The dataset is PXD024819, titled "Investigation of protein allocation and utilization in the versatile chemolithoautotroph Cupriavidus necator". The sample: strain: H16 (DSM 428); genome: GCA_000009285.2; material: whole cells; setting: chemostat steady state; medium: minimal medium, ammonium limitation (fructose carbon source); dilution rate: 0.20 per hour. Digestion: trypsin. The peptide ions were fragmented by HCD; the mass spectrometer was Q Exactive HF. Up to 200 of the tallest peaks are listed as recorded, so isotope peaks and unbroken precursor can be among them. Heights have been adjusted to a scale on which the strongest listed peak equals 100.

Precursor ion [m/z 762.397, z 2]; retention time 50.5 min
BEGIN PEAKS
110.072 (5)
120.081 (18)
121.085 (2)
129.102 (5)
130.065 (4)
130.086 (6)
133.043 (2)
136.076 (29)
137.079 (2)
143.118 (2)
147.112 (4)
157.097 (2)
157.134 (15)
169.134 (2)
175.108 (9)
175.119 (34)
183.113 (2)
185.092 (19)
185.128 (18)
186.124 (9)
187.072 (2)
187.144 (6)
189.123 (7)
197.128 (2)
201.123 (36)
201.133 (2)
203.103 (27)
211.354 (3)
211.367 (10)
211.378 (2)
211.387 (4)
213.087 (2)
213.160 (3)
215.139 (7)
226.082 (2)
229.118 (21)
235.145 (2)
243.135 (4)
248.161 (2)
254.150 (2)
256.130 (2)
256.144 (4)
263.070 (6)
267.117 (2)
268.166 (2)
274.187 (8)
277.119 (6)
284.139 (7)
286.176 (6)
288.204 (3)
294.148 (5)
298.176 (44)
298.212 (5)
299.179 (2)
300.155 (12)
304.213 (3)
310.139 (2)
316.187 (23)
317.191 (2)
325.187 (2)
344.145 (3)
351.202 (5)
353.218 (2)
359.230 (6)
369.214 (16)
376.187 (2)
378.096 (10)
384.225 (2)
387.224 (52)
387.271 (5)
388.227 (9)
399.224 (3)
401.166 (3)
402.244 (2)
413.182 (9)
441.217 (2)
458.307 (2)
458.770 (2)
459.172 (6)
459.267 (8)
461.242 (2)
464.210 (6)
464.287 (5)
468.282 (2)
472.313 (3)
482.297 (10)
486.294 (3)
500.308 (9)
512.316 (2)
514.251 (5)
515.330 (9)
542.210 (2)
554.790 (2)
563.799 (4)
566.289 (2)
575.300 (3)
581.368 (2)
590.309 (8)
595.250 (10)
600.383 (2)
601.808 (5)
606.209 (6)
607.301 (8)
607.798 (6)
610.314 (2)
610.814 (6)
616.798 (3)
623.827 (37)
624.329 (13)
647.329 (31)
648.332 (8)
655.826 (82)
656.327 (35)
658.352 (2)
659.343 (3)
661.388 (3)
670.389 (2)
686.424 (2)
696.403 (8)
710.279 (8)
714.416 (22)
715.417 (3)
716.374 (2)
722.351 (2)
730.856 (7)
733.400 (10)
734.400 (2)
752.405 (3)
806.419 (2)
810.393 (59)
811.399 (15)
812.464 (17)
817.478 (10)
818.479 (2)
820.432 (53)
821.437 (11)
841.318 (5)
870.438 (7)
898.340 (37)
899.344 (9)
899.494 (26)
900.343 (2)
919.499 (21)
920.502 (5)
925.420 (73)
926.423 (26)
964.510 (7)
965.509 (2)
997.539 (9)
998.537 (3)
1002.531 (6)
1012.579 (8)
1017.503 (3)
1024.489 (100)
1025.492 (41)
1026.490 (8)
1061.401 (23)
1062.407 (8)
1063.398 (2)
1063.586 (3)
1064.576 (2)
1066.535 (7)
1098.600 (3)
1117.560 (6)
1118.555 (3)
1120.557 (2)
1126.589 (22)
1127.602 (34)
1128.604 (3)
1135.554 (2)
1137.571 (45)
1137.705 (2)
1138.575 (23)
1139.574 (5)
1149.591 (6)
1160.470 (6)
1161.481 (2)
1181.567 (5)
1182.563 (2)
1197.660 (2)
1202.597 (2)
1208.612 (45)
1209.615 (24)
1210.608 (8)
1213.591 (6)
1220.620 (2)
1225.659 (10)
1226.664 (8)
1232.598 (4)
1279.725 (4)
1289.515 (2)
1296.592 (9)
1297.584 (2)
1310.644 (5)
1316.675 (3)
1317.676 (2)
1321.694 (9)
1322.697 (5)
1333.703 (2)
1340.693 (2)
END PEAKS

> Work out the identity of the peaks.
136.08 immonium Y
137.08 immonium Y iso1
157.13 int IA-CO
175.11 a2
175.12 y1
185.09 b2-H2O
185.13 int IA
187.14 int TI-CO
197.13 int TI-H2O
203.10 b2
213.16 int IV
215.14 int TI
268.17 int TIA-H2O
286.18 int TIA
288.20 y2
298.18 b3-H2O
298.21 int IAI
299.18 b3-H2O iso1
316.19 b3
317.19 b3 iso1
359.23 a4
369.21 b4-H2O
387.22 b4
388.23 b4 iso1
399.22 int AIVD
402.24 y3
459.27 y4
472.31 a5
482.30 b5-H2O
500.31 b5
581.37 b6-H2O
590.31 y5
647.33 y6
648.33 y6 iso1
810.39 y7
811.40 y7 iso1
925.42 y8
926.42 y8 iso1
1024.49 y9
1025.49 y9 iso1
1026.49 y9 iso2
1120.56 y10-NH3
1137.57 y10
1138.58 y10 iso1
1139.57 y10 iso2
1208.61 y11
1209.62 y11 iso1
1210.61 y11 iso2
1321.69 y12
1322.70 y12 iso1

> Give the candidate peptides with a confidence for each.
1. TTIAIVDYGMGNLR 0.99

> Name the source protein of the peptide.
Imidazole glycerol phosphate synthase subunit HisH (hisH, A0AAE6DHJ5), residues 3 to 16.

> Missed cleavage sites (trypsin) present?
Zero missed sites.